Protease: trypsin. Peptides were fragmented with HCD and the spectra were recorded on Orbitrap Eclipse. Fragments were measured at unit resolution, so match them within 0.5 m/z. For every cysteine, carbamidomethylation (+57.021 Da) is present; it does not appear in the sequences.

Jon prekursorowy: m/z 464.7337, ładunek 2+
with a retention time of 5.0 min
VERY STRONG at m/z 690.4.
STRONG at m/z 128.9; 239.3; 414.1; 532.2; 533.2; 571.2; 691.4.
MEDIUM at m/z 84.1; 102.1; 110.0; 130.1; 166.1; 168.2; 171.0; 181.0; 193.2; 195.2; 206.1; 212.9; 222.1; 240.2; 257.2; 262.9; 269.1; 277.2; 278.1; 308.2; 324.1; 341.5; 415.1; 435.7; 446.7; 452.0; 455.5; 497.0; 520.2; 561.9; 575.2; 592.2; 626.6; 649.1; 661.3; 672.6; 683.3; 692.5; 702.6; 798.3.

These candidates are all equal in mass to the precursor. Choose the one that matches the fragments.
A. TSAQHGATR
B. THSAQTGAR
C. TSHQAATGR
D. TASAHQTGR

Choice B, THSAQTGAR. The matched b and y ions number 2 for A, 7 for B, 2 for C and 1 for D.

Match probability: 99%
Marked peaks: 532.2 y5; 690.4 y7 +SA; 414.1 y8 2+ +H; 239.3 b2 +TH; 683.3 b7; 222.1 b2-NH3; 308.2 b3-H2O; 110.0 immonium H; 691.4 y7 13C